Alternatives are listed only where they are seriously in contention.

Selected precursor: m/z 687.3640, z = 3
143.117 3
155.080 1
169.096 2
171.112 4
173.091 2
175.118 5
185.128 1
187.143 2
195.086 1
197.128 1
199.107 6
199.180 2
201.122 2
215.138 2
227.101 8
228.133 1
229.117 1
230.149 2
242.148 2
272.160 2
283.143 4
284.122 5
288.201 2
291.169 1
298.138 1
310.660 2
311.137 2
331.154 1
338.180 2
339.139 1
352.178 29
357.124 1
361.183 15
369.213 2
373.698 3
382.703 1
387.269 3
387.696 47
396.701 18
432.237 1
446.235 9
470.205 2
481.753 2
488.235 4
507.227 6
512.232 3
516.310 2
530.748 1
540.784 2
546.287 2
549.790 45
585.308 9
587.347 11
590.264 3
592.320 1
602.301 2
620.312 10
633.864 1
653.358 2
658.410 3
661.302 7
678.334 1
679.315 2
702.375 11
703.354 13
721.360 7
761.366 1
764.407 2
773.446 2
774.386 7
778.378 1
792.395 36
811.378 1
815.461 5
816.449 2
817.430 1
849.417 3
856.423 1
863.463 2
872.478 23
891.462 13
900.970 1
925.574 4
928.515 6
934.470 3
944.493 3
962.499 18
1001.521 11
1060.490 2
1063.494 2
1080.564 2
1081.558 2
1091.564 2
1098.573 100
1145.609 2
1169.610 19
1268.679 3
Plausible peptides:
1. GHGSPAITAVAPEGLDAEVLR, very strong
Chemical formula: C89H146N26O30
Calculated monoisotopic mass: 2059.0698 Da
Mass error: +0.2 ppm
Backbone bonds with an ion: 17 of 20
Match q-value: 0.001
Precursor neutral mass: 2059.070 Da
Cleavage: one end was not made by the enzyme
Labelled peaks: 175.118: y1 +R | 288.201: y2 +L | 387.269: y3 +V | 516.310: y4 +E | 587.347: y5 +A | 702.375: y6 +D | 815.461: y7 +L | 872.478: y8 +G | 1001.521: y9 +E | 1098.573: y10 +P | 549.790: y10++ | 1169.610: y11 +A | 585.308: y11++ | 1268.679: y12 +V | 195.086: b2 +GH | 339.139: b4 +GS | 507.227: b6 +PA | 620.312: b7 +I | 310.660: b7++ | 721.360: b8 +T | 361.183: b8++ | 792.395: b9 +A | 396.701: b9++ | 891.462: b10 +V | 446.235: b10++ | 962.499: b11 +A | 481.753: b11++ | 1080.564: y10-H2O | 540.784: y10-H2O++ | 602.301: b7-H2O | 703.354: b8-H2O | 352.178: b8-H2O++ | 774.386: b9-H2O | 387.696: b9-H2O++ | 944.493: b11-H2O | 934.470: b20-H2O++ | 592.320: a7 | 863.463: a10 | 143.117: internal-AV-CO | 155.080: internal-TA-H2O | 169.096: internal-PA | 171.112: internal-AV | 173.091: internal-TA | 185.128: internal-AI | 187.143: internal-IT-CO | 197.128: internal-IT-H2O | 199.107: internal-PE-CO | 201.122: internal-LD-CO | 215.138: internal-IT | 227.101: internal-PE | 229.117: internal-LD | 242.148: internal-AVA | 272.160: internal-TAV | 284.122: internal-PEG | 298.138: internal-APE | 369.213: internal-SPAI | 512.232: internal-PEGLD

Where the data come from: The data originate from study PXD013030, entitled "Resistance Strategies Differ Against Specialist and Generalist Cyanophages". Sample conditions: organism: Synechococcus; treatment: cyanophage infection. Protease for the digest: trypsin. Which instrument and fragmentation? Q Exactive and HCD.